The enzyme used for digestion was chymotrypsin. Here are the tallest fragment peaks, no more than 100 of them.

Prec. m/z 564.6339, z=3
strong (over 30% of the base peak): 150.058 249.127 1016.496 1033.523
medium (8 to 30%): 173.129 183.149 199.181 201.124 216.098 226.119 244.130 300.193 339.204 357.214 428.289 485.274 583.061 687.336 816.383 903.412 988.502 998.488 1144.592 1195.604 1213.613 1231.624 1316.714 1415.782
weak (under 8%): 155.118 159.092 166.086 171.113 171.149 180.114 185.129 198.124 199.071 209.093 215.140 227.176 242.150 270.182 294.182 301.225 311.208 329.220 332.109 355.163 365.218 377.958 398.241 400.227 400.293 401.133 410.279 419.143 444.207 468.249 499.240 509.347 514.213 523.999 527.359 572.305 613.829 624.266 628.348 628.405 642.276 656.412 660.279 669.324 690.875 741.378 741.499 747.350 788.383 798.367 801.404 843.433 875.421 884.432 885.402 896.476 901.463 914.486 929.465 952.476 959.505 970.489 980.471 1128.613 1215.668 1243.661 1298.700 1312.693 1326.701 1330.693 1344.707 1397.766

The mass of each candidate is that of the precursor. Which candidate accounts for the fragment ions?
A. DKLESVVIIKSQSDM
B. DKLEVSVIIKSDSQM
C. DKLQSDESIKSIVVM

C fits best.

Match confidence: secure, 99%
Assigned peaks:
150.058,y1
249.127,y2
244.130,b2
357.214,b3
485.274,b4
572.305,b5
687.336,b6
816.383,b7
903.412,b8
1016.496,b9
1144.592,b10
1231.624,b11
1344.707,b12
226.119,b2-H2O
339.204,b3-H2O
468.249,b4-NH3
669.324,b6-H2O
798.367,b7-H2O
885.402,b8-H2O
998.488,b9-H2O
1213.613,b11-H2O
1326.701,b12-H2O
329.220,a3
788.383,a7
875.421,a8
988.502,a9
1316.714,a12
173.129,internal SI-CO
201.124,internal SI
216.098,internal QS
242.150,internal LQ
300.193,internal SIV
332.109,internal SDE
419.143,internal SDES
428.289,internal KSIV